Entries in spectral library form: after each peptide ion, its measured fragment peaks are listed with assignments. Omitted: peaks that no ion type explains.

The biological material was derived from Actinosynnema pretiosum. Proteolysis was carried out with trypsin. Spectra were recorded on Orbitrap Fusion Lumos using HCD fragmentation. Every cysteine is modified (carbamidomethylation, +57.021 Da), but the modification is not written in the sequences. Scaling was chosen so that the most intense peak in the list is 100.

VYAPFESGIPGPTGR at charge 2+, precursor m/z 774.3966
  '120.081' '8' = immonium F
  '136.075' '29' = immonium Y
  '141.102' '4' = internal-AP-CO
  '155.081' '5' = internal-PG
  '169.097' '6' = internal-AP
  '175.119' '9' = y1
  '235.143' '46' = a2
  '245.128' '21' = b2-H2O
  '263.138' '22' = b2
  '277.117' '5' = internal-FE
  '316.164' '5' = b3-H2O
  '353.181' '4' = internal-PGPT
  '374.170' '21' = internal-PFE
  '413.215' '7' = b4-H2O
  '430.241' '5' = y4
  '470.235' '4' = y5-NH3
  '487.261' '8' = y5
  '518.223' '8' = internal-PFESG
  '567.287' '30' = y6-NH3
  '584.314' '100' = y6
  '697.400' '5' = y7
  '754.418' '17' = y8
  '841.451' '43' = y9
  '952.479' '7' = y10-H2O
  '970.493' '31' = y10
  '1117.561' '27' = y11
  '1214.614' '33' = y12
  '1285.654' '7' = y13
Posterior probability: 99%

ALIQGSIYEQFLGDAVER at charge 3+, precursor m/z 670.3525
  '101.071' '9' = immonium Q
  '120.081' '52' = immonium F
  '136.076' '34' = immonium Y
  '157.133' '11' = a2
  '158.092' '11' = y1-NH3
  '175.119' '44' = y1
  '185.128' '16' = b2
  '242.150' '15' = internal-IQ
  '293.113' '14' = internal-YE
  '474.266' '62' = y4
  '552.315' '10' = b6-H2O
  '589.294' '18' = y5
  '646.315' '100' = y6
  '665.392' '9' = b7-H2O
  '759.398' '51' = y7
  '906.471' '35' = y8
  '1034.531' '11' = y9
Posterior probability: 99%

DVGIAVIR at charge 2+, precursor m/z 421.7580
  '143.117' '14' = internal-GI-CO
  '158.092' '5' = y1-NH3
  '171.112' '14' = internal-GI
  '175.119' '25' = y1
  '185.165' '5' = internal-VI-CO
  '187.107' '100' = a2
  '213.160' '3' = internal-VI
  '215.102' '17' = b2
  '242.150' '32' = internal-GIA
  '271.176' '18' = y2-NH3
  '272.124' '9' = b3
  '284.196' '3' = internal-IAV
  '288.202' '7' = y2
  '341.217' '7' = internal-VGIA
  '370.246' '4' = y3-NH3
  '387.270' '5' = y3
  '441.279' '4' = y4-NH3
  '458.308' '30' = y4
  '571.389' '6' = y5
  '611.386' '2' = y6-NH3
  '628.413' '53' = y6
Posterior probability: 99%

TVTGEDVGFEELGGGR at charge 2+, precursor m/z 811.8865
  '158.092' '13' = y1-NH3
  '159.076' '24' = internal-TG
  '173.128' '95' = a2
  '175.119' '36' = y1
  '187.071' '11' = internal-GE
  '201.123' '29' = b2
  '205.097' '14' = internal-GF
  '245.077' '14' = internal-ED
  '259.091' '12' = internal-EE
  '272.135' '11' = y3-NH3
  '302.098' '19' = internal-GED
  '346.184' '22' = y4
  '403.146' '32' = internal-TGED
  '442.239' '12' = y5-NH3
  '459.264' '37' = y5
  '588.313' '15' = y6
  '717.353' '17' = y7
  '864.421' '13' = y8
  '921.438' '100' = y9
  '1020.518' '35' = y10
  '1135.531' '24' = y11
  '1321.604' '20' = y13
  '1422.643' '17' = y14
Posterior probability: 99%

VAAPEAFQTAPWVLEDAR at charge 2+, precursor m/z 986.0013
  '120.081' '12' = immonium F
  '143.118' '8' = a2
  '158.092' '8' = y1-NH3
  '159.092' '10' = immonium W
  '171.113' '25' = b2
  '175.118' '26' = y1
  '229.129' '9' = y2-NH3
  '242.149' '7' = b3
  '246.156' '100' = y2
  '270.144' '7' = internal-TAP
  '298.139' '86' = internal-APE
  '361.182' '15' = y3
  '369.177' '9' = internal-AAPE
  '383.207' '25' = internal-PWV
  '445.211' '7' = internal-PEAF
  '603.310' '11' = y5
  '968.484' '7' = b10-H2O
  '1056.537' '19' = y9
  '1157.596' '23' = y10
  '1268.631' '10' = y11-NH3
  '1285.652' '9' = y11
  '1286.659' '12' = y11+i
  '1432.721' '7' = y12
Posterior probability: 99%

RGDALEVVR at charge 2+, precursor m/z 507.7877
  '112.086' '16' = immonium R-NH3
  '158.092' '24' = y1-NH3
  '175.119' '100' = y1
  '257.163' '14' = y2-NH3
  '312.128' '10' = b3-NH3
  '329.153' '19' = b3
  '373.256' '20' = y3
  '400.195' '14' = b4
  '496.250' '12' = b5-NH3
  '499.277' '43' = prec-NH3²⁺
  '513.280' '21' = b5
  '614.321' '20' = a6
  '625.293' '36' = b6-NH3
  '642.319' '82' = b6
  '686.418' '27' = y6
  '713.391' '21' = a7
  '724.358' '11' = b7-NH3
  '741.385' '39' = b7
  '858.469' '27' = y8
Posterior probability: 99%